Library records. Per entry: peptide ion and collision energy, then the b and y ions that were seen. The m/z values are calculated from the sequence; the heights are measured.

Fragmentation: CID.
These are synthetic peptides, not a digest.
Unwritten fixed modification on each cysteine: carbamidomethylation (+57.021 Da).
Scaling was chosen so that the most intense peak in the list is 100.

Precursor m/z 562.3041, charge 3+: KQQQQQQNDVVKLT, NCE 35
233.150 5 y2
257.161 7 b2
321.172 5 b5++
361.245 21 y3
385.219 21 b3
394.729 4 y7++
449.230 19 b7++
458.759 9 y8++
460.313 28 y4
506.252 20 b8++
513.278 19 b4
522.788 22 y9++
586.817 4 y10++
613.300 20 b10++
641.337 15 b5
650.846 8 y11++
662.834 40 b11++
674.408 20 y6
714.876 12 y12++
726.881 55 b12++
769.395 10 b6
783.423 100 b13++
788.451 22 y7
897.454 4 b7
916.510 6 y8
1324.660 2 b11

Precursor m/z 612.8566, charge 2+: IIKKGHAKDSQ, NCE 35
227.175 5 b2
234.108 8 y2
339.227 4 b6++
355.270 9 b3
435.725 10 y8++
438.793 12 b8++
477.230 21 y4
483.365 15 b4
496.306 31 b9++
499.773 100 y9++
539.822 60 b10++
540.387 38 b5
548.267 32 y5
556.315 20 y10++
677.446 14 b6
685.326 9 y6
742.348 40 y7
748.483 12 b7
870.443 32 y8
876.578 9 b8
991.605 23 b9
998.538 22 y9
1078.637 5 b10

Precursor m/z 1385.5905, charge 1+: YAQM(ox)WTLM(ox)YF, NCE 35
476.185 3 y3
510.202 3 b4
690.317 2 y5
696.281 13 b5
797.329 13 b6
876.396 13 y6
910.413 28 b7
1023.431 12 y7
1057.448 53 b8
1151.490 11 y8
1220.511 100 b9
1222.527 2 y9

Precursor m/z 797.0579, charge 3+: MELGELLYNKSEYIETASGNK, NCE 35
261.090 20 b2
318.177 8 y3
374.174 8 b3
405.209 22 y4
410.214 5 y8++
431.196 2 b4
476.246 21 y5
491.746 3 y9++
556.267 3 y10++
560.238 15 b5
577.294 47 y6
596.308 4 b10++
599.783 2 y11++
639.824 10 b11++
663.830 7 y12++
673.323 15 b6
704.345 36 b12++
706.337 91 y7
720.852 28 y13++
785.877 54 b13++
786.407 76 b7
802.384 3 y14++
819.421 43 y8
842.419 40 b14++
858.926 39 y15++
906.940 50 b15++
915.468 36 y16++
949.470 18 b8
957.464 27 b16++
979.989 7 y17++
982.484 34 y9
992.982 7 b17++
1008.500 60 y18++
1036.498 22 b18++
1063.513 6 b9
1065.042 100 y19++
1111.527 8 y10
1122.031 7 b20++
1129.563 15 y20++
1191.608 3 b10
1198.559 11 y11
1278.640 4 b11
1326.654 1 y12
1407.682 8 b12
1440.697 3 y13
1570.746 4 b13
1683.830 1 b14

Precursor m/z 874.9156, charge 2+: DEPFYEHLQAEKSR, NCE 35
390.246 4 y3
484.767 2 y8++
519.289 3 y4
590.326 6 y5
630.820 5 y10++
652.261 2 b5
704.354 3 y11++
718.384 12 y6
744.344 7 b12++
752.881 100 y12++
781.304 2 b6
787.860 3 b13++
817.402 24 y13++
831.468 11 y7
918.363 4 b7
968.527 22 y8
1031.447 5 b8
1097.570 14 y9
1159.505 3 b9
1230.543 2 b10
1260.633 6 y10
1359.585 3 b11
1407.702 2 y11
1487.680 1 b12

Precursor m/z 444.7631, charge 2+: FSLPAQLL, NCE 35
132.102 9 y1
235.108 3 b2
245.186 75 y2
348.192 15 b3
373.245 10 y3
516.282 9 b5
541.334 59 y5
644.340 100 b6
654.419 3 y6
741.451 2 y7
757.424 72 b7